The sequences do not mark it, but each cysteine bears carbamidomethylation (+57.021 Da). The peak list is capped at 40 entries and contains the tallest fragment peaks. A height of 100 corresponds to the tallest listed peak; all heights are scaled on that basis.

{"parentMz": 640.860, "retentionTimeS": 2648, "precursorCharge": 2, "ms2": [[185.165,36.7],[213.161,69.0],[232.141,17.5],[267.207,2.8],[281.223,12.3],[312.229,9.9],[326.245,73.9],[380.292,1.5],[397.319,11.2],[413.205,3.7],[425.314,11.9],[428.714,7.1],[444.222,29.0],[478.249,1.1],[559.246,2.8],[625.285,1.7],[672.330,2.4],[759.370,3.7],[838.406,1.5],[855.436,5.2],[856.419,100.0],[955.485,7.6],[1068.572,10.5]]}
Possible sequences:
  IVIVPSLN[+0.9840]PDGR (strong, 90%)
Mods: deamidation on N8
Formula: C57H97N15O18
Share of listed intensity explained: 95%
Backbone bonds with an ion: 8 of 11
Protein: Carboxypeptidase D (CPD, O75976)
Protein positions: 1030-1041
Measured neutral mass: 1279.705 Da
Order taken from the database: I1-V2, P9-D10, G11-R12
Explained peaks:
- y8, 856.419
- b3, 326.245
- b2, 213.161
- a2, 185.165
- y4, 444.222
- y2, 232.141
- b4, 425.314
- a4, 397.319
- y10, 1068.572
- VIV internal, 312.229
- y9, 955.485
- y8(2+), 428.714
- PSLN[+0.9840] internal, 413.205
- y7, 759.370
- y5, 559.246
- y6, 672.330
- PSLN[+0.9840]PD internal, 625.285
- y8-H2O, 838.406
- y9(2+), 478.249

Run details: Species sampled: Homo sapiens. The digestion used trypsin. Acquired with HCD fragmentation.